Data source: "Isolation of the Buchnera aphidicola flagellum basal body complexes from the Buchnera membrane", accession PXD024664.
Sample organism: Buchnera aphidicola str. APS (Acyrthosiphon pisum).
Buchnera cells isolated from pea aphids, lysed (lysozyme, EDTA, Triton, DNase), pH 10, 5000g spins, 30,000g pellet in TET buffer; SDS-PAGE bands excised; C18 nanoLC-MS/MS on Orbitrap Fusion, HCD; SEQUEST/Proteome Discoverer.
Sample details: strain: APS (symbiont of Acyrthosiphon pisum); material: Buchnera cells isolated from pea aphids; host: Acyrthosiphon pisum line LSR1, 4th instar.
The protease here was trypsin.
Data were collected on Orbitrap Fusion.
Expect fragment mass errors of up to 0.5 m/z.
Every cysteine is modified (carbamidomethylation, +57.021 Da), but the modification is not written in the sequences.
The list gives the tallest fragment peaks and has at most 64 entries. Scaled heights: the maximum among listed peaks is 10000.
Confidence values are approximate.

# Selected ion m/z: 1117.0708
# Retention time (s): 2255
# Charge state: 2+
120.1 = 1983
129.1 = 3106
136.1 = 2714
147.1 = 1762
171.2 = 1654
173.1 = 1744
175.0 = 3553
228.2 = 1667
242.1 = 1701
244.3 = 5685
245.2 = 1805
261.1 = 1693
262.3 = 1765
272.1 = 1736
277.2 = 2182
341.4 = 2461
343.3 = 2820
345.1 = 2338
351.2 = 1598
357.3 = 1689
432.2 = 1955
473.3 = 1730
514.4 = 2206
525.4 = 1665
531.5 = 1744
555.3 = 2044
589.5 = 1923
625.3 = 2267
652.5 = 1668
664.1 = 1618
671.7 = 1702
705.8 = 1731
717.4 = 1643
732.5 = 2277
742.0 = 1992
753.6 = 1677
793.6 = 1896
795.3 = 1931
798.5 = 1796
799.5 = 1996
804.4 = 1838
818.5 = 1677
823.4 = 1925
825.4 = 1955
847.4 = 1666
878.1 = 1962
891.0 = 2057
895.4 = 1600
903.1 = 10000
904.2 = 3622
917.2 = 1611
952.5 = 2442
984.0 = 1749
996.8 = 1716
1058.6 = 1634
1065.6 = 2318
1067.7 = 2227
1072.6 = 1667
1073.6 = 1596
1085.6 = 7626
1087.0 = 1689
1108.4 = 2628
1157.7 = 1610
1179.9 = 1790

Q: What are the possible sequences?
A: VITQLMHELNYSSVM[Oxidation]QVPK [99%]

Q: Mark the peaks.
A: 129.1 y1-H2O, 136.1 imm. Y, 147.1 y1, 244.3 y2, 343.3 y3, 555.3 b5, 717.4 y6, 804.4 y7, 823.4 b7, 952.5 b8, 1065.6 b9, 1067.7 y18²⁺

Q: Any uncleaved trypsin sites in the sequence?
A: No missed sites.